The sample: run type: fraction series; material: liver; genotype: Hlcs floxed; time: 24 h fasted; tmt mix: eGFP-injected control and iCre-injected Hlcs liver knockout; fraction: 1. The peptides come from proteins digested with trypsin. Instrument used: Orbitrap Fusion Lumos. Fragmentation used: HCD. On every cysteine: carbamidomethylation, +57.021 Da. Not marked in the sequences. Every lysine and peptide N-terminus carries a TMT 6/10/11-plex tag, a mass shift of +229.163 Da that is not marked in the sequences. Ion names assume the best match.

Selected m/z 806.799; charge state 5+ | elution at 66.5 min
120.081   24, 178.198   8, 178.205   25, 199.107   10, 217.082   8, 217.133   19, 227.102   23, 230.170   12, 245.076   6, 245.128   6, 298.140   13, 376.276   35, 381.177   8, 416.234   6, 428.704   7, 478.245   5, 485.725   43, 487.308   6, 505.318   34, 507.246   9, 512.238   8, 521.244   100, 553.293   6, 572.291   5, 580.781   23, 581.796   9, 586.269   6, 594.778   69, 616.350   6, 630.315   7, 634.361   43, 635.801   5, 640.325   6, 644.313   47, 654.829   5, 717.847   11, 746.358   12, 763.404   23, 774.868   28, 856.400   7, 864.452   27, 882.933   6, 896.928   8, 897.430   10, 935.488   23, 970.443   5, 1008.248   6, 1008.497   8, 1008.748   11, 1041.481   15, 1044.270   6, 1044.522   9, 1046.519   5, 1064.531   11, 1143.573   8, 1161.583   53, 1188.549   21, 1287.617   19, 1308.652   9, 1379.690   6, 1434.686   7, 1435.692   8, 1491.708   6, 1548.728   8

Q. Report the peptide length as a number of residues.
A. It contains 33 residues.

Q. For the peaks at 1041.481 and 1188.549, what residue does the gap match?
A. The difference is 147.068, which corresponds to phenylalanine (F), residue mass 147.068.

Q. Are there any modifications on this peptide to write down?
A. Negative.

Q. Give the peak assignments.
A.
376.276: y1 +K
505.318: y2 +E
634.361: y3 +E
763.404: y4 +E
864.452: y5 +T
935.488: y6 +A
1064.531: y7 +E
1161.583: y8 +P
1308.652: y9 +F
654.829: y9(2+)
1379.690: y10 +A
416.234: b2 +AD
553.293: b3 +H
640.325: b4 +S
856.400: b6 +SE
428.704: b6(2+)
970.443: b7 +N
485.725: b7(2+)
1041.481: b8 +A
521.244: b8(2+)
1188.549: b9 +F
594.778: b9(2+)
1287.617: b10 +V
644.313: b10(2+)
1434.686: b11 +F
717.847: b11(2+)
1491.708: b12 +G
746.358: b12(2+)
1548.728: b13 +G
774.868: b13(2+)
896.928: b15(2+) +PF
487.308: y2-18
616.350: y3-18
1046.519: y7-18
1143.573: y8-18
572.291: y8-18(2+)
512.238: b8-18(2+)
586.269: b9-17(2+)
635.801: b10-17(2+)
1008.248: p(4+)
199.107: internal PE-28
217.082: internal SE
217.133: internal PF-28
227.102: internal PE
245.076: internal DE
245.128: internal PF
298.140: internal PEA
120.081: imm F
230.170: whole tag
897.430: b15(2+) isotope
1008.497: p(4+) isotope
1008.748: p(4+) 2nd isotope
1435.692: b11 isotope

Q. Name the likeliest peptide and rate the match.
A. ADHSSENAFVFGGPFLTDESSLLAFPEATEEEK (99%)

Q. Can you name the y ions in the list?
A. y1, y2, y3, y4, y5, y6, y7, y8, y9 and y10.

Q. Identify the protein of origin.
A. Carboxylesterase 3A (Ces3a, Q63880), residues 458 to 490.

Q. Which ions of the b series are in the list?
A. b2, b3, b4, b6, b7, b8, b9, b10, b11, b12, b13 and b15.